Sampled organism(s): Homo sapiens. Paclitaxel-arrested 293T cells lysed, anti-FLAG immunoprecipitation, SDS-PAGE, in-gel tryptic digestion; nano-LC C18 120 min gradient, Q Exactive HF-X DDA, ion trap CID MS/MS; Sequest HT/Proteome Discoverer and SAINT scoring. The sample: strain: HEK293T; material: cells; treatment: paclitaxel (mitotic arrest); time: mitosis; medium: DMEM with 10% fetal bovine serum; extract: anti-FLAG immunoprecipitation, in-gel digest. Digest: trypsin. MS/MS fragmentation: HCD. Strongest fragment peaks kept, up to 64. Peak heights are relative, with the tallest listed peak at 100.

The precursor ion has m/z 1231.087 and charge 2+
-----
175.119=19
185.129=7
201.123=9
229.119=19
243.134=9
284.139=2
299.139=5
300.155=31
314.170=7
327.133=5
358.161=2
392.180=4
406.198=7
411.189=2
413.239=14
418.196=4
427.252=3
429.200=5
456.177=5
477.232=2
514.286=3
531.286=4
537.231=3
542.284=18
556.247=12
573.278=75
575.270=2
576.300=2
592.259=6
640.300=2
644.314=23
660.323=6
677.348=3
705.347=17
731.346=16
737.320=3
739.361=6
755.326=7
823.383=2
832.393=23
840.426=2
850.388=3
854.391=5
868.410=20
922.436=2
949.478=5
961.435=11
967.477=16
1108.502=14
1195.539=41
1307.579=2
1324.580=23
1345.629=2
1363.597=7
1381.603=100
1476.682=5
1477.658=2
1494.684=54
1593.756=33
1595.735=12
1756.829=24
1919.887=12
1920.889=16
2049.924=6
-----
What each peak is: 175.12 = y1 +R, 573.28 = y4 +PWD, 644.31 = y5 +A, 731.35 = y6 +S, 832.39 = y7 +T, 961.44 = y8 +E, 1108.50 = y9 +F, 1195.54 = y10 +S, 1324.58 = y11 +E, 1381.60 = y12 +G, 1494.68 = y13 +L, 1593.76 = y14 +V, 1756.83 = y15 +Y, 1919.89 = y16 +Y, 229.12 = b2 +DL, 300.16 = b3 +A, 413.24 = b4 +L, 542.28 = b5 +E, 705.35 = b6 +Y, 868.41 = b7 +Y, 967.48 = b8 +V, 556.25 = y4-17, 1363.60 = y12-18, 1476.68 = y13-18, 1477.66 = y13-17, 201.12 = a2, 514.29 = a5, 677.35 = a6, 185.13 = LA internal, 243.13 = LE internal, 284.14 = PW internal, 299.14 = YY-28 internal, 314.17 = ALE internal, 327.13 = YY internal, 406.20 = LEY internal, 427.25 = LALE internal, 456.18 = EYY internal, 477.23 = ALEY internal, 1920.89 = y16 isotope
Best match: DLALEYYVLGESFETSAPWDR [0.99]
Formula: C113H161N25O37; Bond coverage: 17 of 20; Protein match: Alkyldihydroxyacetonephosphate synthase, peroxisomal (AGPS, O00116); Measured neutral mass: 2460.159 Da